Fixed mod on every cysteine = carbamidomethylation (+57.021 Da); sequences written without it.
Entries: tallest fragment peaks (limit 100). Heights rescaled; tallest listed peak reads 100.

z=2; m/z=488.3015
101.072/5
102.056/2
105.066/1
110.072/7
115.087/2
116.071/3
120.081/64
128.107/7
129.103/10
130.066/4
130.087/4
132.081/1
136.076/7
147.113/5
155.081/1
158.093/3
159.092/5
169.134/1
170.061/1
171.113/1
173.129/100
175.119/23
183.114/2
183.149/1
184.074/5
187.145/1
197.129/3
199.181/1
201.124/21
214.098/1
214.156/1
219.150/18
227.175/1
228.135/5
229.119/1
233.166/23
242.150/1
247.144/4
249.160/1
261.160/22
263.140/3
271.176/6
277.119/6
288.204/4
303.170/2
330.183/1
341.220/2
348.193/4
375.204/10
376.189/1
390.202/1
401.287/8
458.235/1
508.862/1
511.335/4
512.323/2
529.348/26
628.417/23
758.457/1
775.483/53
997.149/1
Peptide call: SIFVQILR (confident)
Mods: none | Formula: C46H78N12O11 | Precursor mass error: -2.9 ppm | Bonds covered: 6 of 7 | Organism: Neurospora crassa | Order taken from the database: S1-I2
Peak assignments: imm(Q) 101.07, imm(F) 120.08, y1-NH3 158.09, a2 173.13, y1 175.12, b2-H2O 183.11, int IL-CO 199.18, b2 201.12, int QI-CO 214.16, int FV-CO 219.15, int IL 227.18, int VQ 228.14, int IF-CO 233.17, int QI 242.15, int FV 247.14, int IF 261.16, y2-NH3 271.18, y2 288.20, b3-H2O 330.18, int VQI 341.22, b3 348.19, int FVQ 375.20, y3 401.29, y4-H2O 511.34, y4-NH3 512.32, y4 529.35, y5 628.42, y6-NH3 758.46, y6 775.48

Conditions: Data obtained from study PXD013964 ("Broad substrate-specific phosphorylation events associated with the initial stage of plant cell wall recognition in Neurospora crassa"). Organism: Neurospora crassa. Experimental condition: strain: FGSC 2489; genotype: wild type; medium: Vogel's salts, pre-grown on 2% sucrose; treatment: cellobiose; dose: 0.5%; time: 2 minute. The proteins underwent trypsin digestion. Instrument for these spectra: Q Exactive.